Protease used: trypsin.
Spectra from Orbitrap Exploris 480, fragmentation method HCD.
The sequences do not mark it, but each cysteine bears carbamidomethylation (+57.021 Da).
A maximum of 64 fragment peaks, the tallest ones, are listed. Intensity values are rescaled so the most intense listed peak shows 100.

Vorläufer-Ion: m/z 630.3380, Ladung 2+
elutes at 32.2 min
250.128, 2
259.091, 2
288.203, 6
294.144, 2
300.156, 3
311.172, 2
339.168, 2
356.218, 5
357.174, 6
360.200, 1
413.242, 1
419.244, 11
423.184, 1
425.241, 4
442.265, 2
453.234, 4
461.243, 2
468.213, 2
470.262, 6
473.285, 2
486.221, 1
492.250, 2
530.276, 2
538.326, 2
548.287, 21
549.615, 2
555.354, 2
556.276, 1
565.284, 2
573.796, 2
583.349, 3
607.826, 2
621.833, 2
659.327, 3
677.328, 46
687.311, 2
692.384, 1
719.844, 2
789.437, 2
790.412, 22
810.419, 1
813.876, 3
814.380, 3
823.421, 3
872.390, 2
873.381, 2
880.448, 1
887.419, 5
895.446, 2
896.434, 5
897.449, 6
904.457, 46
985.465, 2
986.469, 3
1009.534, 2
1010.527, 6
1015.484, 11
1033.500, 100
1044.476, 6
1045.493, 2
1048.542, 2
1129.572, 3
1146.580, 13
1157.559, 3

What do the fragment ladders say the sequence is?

A precursor at m/z 630.3380 with charge 2+ means a neutral mass of 1258.661 Da.

y series, C-terminal end first, starting from the mass of water plus a proton (19.018):
y2 288.203: +269.185 = a gap consistent with L/I + R
y3 419.244: +131.041 = M
y4 548.287: +129.043 = E
y5 677.328: +129.041 = E
y6 790.412: +113.084 = L/I
y7 904.457: +114.045 = N
y8 1033.500: +129.043 = E
y9 1146.580: +113.080 = L/I
Last y -> MH+ (whole peptide): 113.09 = L/I

We read the b series from the N-terminus, starting from a proton (1.007):
b(n) 356.218: +355.211 = an open gap
b(n) 470.262: +114.044 = N
b(n) 583.349: +113.087 = L/I

Partial sequence: LLENLEEM[269.185 Da]. Any L could be I.

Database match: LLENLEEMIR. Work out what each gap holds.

IR accounts for the 269.185 gap (calc. 269.185).
Peptide mass: 1258.659 Da (calculated).

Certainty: confident, 99%
Matched peaks: y2+ +IR 288.203, y3+ +M 419.244, y4+ +E 548.287, y5+ +E 677.328, y5++ 339.168, y6+ +L 790.412, y7+ +N 904.457, y8+ +E 1033.500, y9+ +L 1146.580, y9++ 573.796, b3+ +LLE 356.218, b4+ +N 470.262, b5+ +L 583.349, y4-H2O+ 530.276, y8-H2O+ 1015.484, y9-NH3++ 565.284, b4-NH3+ 453.234, b7-H2O+ 823.421, a4+ 442.265, a5+ 555.354, internal EE 259.091, internal ENLE 486.221